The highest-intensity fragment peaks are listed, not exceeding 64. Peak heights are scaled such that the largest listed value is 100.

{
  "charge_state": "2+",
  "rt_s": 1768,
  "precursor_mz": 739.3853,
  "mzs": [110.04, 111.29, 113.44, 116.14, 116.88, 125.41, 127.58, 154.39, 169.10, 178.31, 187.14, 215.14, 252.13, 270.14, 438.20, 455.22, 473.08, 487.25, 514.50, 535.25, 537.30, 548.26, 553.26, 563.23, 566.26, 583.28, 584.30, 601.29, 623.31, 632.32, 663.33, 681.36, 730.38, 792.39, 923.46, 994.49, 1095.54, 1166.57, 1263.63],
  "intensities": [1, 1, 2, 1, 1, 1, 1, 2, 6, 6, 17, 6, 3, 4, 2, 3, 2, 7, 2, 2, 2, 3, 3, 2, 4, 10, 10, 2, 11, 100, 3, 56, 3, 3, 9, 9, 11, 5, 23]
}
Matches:
#1 TLPATANQPPPGADK (99%)
Modified residues: none | Molecular formula: C64H104N18O22 | Precursor neutral mass: 1476.756 Da
Annotation: 632.32: y13++; 681.36: y7; 1263.63: y13; 187.14: a2; 623.31: y13-H2O++; 1095.54: y11; 584.30: y6; 583.28: PATANQ internal; 994.49: y10; 923.46: y9; 487.25: y5; 169.10: PA internal; 215.14: b2; 1166.57: y12; 270.14: PAT internal; 455.22: PATAN internal; 792.39: y8-NH3; 730.38: precursor-H2O++; 252.13: PPG internal; 438.20: PPGAD internal; 537.30: b6-H2O

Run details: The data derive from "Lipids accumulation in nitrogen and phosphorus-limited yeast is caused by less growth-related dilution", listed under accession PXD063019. The study covers Yarrowia lipolytica and Rhodotorula toruloides. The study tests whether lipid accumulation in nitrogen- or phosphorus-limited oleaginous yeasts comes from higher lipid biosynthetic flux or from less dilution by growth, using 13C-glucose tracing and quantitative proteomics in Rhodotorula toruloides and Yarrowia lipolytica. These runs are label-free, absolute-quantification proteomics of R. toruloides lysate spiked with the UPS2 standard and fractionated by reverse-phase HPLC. The sample: strain: IFO0880; material: cells; method: label-free data-dependent acquisition, Orbitrap Fusion Lumos. Digestion protease: trypsin. The method of fragmentation was HCD.